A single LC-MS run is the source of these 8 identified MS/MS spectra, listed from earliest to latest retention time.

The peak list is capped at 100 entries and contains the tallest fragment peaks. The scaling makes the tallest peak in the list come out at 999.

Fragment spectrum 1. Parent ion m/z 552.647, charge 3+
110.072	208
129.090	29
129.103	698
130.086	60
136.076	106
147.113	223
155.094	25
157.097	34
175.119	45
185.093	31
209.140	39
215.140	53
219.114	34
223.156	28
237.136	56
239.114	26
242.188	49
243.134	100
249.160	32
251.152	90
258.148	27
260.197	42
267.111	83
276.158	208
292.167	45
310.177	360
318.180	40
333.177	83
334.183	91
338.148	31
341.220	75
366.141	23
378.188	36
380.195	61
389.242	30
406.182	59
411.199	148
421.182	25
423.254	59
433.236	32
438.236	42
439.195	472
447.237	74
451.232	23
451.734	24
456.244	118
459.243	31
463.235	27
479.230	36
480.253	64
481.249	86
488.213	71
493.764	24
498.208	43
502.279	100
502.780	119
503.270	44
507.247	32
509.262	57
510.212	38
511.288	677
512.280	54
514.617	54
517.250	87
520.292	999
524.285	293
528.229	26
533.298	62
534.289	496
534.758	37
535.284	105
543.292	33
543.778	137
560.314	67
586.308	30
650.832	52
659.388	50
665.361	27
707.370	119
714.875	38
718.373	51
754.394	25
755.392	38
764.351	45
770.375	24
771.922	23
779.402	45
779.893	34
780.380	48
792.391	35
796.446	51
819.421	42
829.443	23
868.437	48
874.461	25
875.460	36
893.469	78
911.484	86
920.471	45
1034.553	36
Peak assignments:
* 175.119 = y1
* 447.237 = y4
* 560.314 = y5
* 659.388 = y6
* 796.446 = y7
* 1034.553 = y9
* 586.308 = y10++
* 650.832 = y11++
* 707.370 = y12++
* 514.617 = y13+++
* 242.188 = b2
* 543.292 = y5-NH3
* 509.262 = y9-NH3++
* 110.072 = Imm-H
Sequences that fit:
- LKIEHTHHVLSNAR as its M+1 isotope | 90%
Modified residues: none; Precursor neutral mass: 1654.919 Da (M+1 peak)

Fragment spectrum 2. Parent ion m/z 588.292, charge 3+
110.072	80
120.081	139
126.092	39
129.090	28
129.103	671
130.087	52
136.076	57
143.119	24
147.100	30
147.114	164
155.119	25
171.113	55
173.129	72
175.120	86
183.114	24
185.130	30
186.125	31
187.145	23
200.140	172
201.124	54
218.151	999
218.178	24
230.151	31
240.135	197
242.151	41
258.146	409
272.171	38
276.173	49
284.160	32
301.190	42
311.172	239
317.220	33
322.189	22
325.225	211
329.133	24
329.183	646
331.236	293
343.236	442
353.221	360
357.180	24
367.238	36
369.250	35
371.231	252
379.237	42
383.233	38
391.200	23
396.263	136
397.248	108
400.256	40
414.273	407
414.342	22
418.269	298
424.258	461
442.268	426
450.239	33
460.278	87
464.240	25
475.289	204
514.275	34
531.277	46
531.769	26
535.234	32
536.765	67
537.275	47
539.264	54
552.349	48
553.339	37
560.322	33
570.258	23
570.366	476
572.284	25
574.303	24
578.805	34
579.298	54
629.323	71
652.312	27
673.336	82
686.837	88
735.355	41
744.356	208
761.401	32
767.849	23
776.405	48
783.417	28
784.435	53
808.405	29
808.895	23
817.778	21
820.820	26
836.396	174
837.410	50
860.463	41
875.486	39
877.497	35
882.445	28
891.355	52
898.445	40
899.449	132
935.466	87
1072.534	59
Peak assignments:
* 175.120 = y1
* 572.284 = y4
* 673.336 = y5
* 836.396 = y6
* 935.466 = y7
* 1072.534 = y8
* 536.765 = y8++
* 629.323 = y10++
* 686.837 = y11++
* 744.356 = y12++
* 808.405 = y13++
* 276.173 = b2
* 391.200 = b3
* 464.240 = b8++
* 735.355 = y12-H2O++
* 110.072 = Imm-H
* 120.081 = Imm-F
* 136.076 = Imm-Y
Sequences that fit:
- FKDN[+0.9840]GKHVYTFYSR | 90%
Modified residues: deamidation on N4; Precursor neutral mass: 1761.854 Da

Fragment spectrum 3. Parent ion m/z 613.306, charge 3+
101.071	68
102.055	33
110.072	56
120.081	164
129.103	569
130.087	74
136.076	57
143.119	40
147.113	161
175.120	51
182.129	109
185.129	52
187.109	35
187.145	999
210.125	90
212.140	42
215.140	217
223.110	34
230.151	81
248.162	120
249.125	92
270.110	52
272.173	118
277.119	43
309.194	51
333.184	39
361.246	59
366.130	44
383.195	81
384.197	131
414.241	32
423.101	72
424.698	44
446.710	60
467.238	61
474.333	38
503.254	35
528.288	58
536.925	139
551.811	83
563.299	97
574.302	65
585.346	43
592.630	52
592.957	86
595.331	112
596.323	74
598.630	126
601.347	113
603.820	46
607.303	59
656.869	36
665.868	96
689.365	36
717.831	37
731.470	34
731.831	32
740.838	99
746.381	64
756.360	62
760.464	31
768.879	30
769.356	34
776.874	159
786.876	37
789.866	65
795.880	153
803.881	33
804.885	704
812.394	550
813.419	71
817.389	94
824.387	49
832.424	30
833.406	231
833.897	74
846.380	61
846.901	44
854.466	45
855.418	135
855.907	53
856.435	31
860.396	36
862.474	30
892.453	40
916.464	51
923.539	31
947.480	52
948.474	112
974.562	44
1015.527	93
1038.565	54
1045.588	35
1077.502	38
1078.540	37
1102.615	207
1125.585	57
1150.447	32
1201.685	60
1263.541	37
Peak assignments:
* 147.113 = y1
* 689.365 = y8
* 746.381 = y9
* 833.406 = y10
* 756.360 = y16++
* 804.885 = y17++
* 536.925 = y17+++
* 855.418 = y18++
* 230.151 = b2
* 446.710 = b8++
* 503.254 = b9++
* 789.866 = b17++
* 129.103 = y1-H2O
* 130.087 = y1-NH3
* 414.241 = y4-NH3
* 795.880 = y17-H2O++
* 846.901 = y18-NH3++
* 212.140 = b2-H2O
* 309.194 = b3-H2O
* 607.303 = p-H2O+++
* 102.055 = Imm-E
Sequences that fit:
- KTPGVEIEISGGGSGNGIK with a calcium ion in place of two protons (+37.947 Da) (unlocalised) | 90%
Precursor neutral mass: 1836.896 Da

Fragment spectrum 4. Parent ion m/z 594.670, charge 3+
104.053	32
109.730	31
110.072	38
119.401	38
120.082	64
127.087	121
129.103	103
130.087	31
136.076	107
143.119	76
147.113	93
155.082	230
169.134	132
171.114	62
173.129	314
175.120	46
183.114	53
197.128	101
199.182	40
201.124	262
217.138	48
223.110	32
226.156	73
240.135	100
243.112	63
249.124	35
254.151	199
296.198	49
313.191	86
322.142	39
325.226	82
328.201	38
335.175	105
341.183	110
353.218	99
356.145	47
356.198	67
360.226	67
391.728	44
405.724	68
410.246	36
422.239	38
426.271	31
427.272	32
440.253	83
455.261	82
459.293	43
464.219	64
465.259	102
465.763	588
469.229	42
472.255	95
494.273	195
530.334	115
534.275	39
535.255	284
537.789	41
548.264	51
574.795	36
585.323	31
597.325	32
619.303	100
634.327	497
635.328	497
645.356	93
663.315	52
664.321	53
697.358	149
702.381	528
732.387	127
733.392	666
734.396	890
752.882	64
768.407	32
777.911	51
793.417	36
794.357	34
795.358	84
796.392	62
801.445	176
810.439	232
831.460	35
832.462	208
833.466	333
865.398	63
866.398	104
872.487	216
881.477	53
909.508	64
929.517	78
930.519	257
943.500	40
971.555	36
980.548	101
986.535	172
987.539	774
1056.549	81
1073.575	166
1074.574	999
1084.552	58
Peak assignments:
* 147.113 = y1
* 360.226 = y3
* 459.293 = y4
* 530.334 = y5
* 645.356 = y6
* 702.381 = y7
* 801.445 = y8
* 872.487 = y9
* 971.555 = y10
* 697.358 = b6
* 810.439 = b7
* 405.724 = b7++
* 909.508 = b8
* 455.261 = b8++
* 980.548 = b9
* 768.407 = b15++
* 129.103 = y1-H2O
* 130.087 = y1-NH3
* 832.462 = y16-H2O++
* 422.239 = b4-NH3
* 793.417 = b7-NH3
Sequences that fit:
- VNKPEEIVAVGDAVNVK as its M+1 isotope | 99%
Modified residues: none; Precursor neutral mass: 1780.988 Da (M+1 peak)

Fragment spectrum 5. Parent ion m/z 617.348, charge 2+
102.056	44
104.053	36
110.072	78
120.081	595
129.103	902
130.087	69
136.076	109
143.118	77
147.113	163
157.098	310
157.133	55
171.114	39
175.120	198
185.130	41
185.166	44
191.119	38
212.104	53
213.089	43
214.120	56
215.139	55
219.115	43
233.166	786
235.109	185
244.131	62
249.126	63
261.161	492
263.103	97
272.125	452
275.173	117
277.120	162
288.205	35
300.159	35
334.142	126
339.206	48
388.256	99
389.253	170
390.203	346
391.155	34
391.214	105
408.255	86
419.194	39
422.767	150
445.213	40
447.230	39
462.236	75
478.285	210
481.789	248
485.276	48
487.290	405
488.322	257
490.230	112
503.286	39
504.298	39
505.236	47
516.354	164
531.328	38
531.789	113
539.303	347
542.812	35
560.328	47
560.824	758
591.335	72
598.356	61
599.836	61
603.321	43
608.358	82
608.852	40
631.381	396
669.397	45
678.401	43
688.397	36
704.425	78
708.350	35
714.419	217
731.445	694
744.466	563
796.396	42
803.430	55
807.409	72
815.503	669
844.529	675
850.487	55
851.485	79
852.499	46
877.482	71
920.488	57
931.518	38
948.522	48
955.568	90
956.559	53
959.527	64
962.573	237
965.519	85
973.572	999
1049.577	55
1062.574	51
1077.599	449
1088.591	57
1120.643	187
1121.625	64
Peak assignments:
* 147.113 = y1
* 275.173 = y3
* 388.256 = y4
* 516.354 = y5
* 631.381 = y6
* 744.466 = y7
* 815.503 = y8
* 408.255 = y8++
* 962.573 = y9
* 481.789 = y9++
* 1077.599 = y10
* 539.303 = y10++
* 157.098 = b2
* 272.125 = b3
* 419.194 = b4
* 490.230 = b5
* 603.321 = b6
* 959.527 = b9
* 130.087 = y1-NH3
* 129.103 = a2
* 244.131 = a3
* 462.236 = a5
* 300.159 = AID internal
* 334.142 = DFA internal
* 120.081 = Imm-F
Sequences that fit:
- GVDFAIDKLGAK | 99%
Modified residues: none; Precursor neutral mass: 1232.681 Da

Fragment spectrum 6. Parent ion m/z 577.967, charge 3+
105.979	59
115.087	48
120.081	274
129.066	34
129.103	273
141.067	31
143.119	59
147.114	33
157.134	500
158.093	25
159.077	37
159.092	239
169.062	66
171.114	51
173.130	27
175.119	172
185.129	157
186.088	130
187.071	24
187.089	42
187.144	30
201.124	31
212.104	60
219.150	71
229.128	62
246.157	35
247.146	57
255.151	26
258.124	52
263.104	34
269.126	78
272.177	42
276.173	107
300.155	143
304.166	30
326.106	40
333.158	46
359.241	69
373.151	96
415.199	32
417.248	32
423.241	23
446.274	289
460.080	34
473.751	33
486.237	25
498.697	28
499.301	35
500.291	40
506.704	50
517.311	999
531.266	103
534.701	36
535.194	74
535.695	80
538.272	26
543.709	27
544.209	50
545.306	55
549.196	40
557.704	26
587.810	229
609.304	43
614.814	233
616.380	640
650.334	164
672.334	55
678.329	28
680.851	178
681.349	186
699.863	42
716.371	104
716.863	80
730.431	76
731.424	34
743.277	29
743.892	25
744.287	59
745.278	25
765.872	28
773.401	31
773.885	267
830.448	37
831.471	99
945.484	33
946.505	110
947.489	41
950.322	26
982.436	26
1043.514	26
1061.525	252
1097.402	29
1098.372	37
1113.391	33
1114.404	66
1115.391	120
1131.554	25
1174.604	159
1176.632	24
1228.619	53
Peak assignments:
* 175.119 = y1
* 304.166 = y2
* 417.248 = y3
* 545.306 = y4
* 730.431 = y6
* 831.471 = y7
* 946.505 = y8
* 473.751 = y8++
* 1061.525 = y9
* 531.266 = y9++
* 1174.604 = y10
* 587.810 = y10++
* 680.851 = y11++
* 716.371 = y12++
* 773.885 = y13++
* 185.129 = b2
* 300.155 = b3
* 158.093 = y1-NH3
* 1043.514 = y9-H2O
* 672.334 = y11-NH3++
* 157.134 = a2
* 373.151 = DAW internal
* 415.199 = WLD internal
* 486.237 = LDAW internal
* 159.092 = Imm-W
* 681.349 = y11++ 13C
Sequences that fit:
- ALDAWLDDTGKQLER as its M+1 isotope | 99%
Modified residues: none; Precursor neutral mass: 1730.879 Da (M+1 peak)

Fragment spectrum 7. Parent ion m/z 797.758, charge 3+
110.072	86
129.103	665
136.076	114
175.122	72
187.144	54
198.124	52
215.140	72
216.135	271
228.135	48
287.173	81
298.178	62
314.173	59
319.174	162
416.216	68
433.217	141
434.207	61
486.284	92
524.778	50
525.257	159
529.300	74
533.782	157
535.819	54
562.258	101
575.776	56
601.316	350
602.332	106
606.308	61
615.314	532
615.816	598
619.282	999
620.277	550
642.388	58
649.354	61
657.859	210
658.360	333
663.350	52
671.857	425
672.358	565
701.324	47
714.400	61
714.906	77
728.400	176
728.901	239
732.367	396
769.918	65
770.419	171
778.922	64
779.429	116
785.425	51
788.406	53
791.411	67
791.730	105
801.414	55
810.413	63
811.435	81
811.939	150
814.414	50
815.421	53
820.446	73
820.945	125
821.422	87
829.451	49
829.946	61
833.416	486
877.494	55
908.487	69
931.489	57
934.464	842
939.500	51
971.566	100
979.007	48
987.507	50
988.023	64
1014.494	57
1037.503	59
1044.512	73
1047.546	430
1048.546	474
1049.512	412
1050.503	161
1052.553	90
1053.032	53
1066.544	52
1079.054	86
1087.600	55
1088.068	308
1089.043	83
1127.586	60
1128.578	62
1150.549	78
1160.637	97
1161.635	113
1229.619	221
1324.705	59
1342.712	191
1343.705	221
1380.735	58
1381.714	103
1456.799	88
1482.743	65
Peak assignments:
* 175.122 = y1
* 319.174 = y3
* 433.217 = y4
* 562.258 = y5
* 619.282 = y6
* 732.367 = y7
* 833.416 = y8
* 934.464 = y9
* 1047.546 = y10
* 1160.637 = y11
* 216.135 = b2
* 287.173 = b3
* 416.216 = b4
* 529.300 = b5
* 642.388 = b6
* 908.487 = b8
* 533.782 = b10++
* 1229.619 = b11
* 615.314 = b11++
* 1342.712 = b12
* 671.857 = b12++
* 728.400 = b13++
* 778.922 = b14++
* 829.451 = b15++
* 1079.054 = y20-NH3++
* 198.124 = b2-H2O
* 1048.546 = b10-H2O
* 524.778 = b10-H2O++
* 606.308 = b11-H2O++
* 1324.705 = b12-H2O
* 663.350 = b12-NH3++
* 769.918 = b14-H2O++
* 820.446 = b15-H2O++
* 791.411 = p-NH3+++
* 187.144 = IT-CO internal
* 215.140 = IT internal
* 314.173 = AEL internal
* 110.072 = Imm-H
* 136.076 = Imm-Y
* 615.816 = b11++ 13C
* 672.358 = b12++ 13C
* 728.901 = b13++ 13C
* 770.419 = b14-H2O++ 13C
* 779.429 = b14++ 13C
* 820.945 = b15-H2O++ 13C
* 829.946 = b15++ 13C
* 1161.635 = y11 13C
* 1343.705 = b12 13C
Sequences that fit:
- SKAELLEHTGYIITTLGENGSR as its M+2 isotope | 99%
Modified residues: none; Precursor neutral mass: 2390.252 Da (M+2 peak)

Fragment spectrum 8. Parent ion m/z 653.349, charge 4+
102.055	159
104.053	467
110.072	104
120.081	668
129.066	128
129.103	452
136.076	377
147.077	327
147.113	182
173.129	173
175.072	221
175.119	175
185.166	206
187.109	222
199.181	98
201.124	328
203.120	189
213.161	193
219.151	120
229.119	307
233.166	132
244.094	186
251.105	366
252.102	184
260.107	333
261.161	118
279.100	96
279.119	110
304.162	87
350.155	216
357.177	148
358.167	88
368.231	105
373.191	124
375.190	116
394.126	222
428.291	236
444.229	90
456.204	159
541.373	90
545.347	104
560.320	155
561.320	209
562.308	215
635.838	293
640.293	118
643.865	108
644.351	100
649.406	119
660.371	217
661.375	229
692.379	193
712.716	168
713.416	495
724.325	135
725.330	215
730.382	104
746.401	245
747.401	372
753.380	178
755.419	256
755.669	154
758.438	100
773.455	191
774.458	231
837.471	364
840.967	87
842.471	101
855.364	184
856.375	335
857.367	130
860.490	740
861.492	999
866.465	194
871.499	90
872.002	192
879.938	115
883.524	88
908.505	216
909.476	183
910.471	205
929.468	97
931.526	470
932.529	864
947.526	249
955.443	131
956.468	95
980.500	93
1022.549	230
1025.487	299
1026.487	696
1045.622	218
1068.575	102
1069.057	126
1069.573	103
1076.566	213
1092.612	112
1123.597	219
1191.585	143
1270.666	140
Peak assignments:
* 147.113 = y1
* 649.406 = y5
* 837.471 = y7
* 908.505 = y8
* 1022.549 = y9
* 1123.597 = y10
* 562.308 = y10++
* 1270.666 = y11
* 635.838 = y11++
* 692.379 = y12++
* 840.967 = y15++
* 1068.575 = y19++
* 712.716 = y19+++
* 175.072 = b2
* 375.190 = b4
* 929.468 = b9
* 129.103 = y1-H2O
* 244.094 = b3-H2O
* 357.177 = b4-H2O
* 147.077 = a2
* 260.107 = AGM internal
* 640.293 = PKDDPS internal
* 104.053 = Imm-M
* 120.081 = Imm-F
Sequences that fit:
- SSSLVPKDDPSLLFTNAGMVQFKK as its M+1 isotope | 99%
Modified residues: none; Precursor neutral mass: 2609.367 Da (M+1 peak)

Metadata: The study covers Nitratidesulfovibrio vulgaris str. Hildenborough and Methanococcus maripaludis S2. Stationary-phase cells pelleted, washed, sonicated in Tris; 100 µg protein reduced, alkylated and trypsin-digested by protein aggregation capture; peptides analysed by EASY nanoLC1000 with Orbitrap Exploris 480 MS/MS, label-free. Recorded for this sample: material: whole cells; medium: CCMA medium, anaerobic, 37 °C; time: stationary phase. Digestion of the proteins employed trypsin. Acquisition: HCD on Orbitrap Exploris 480.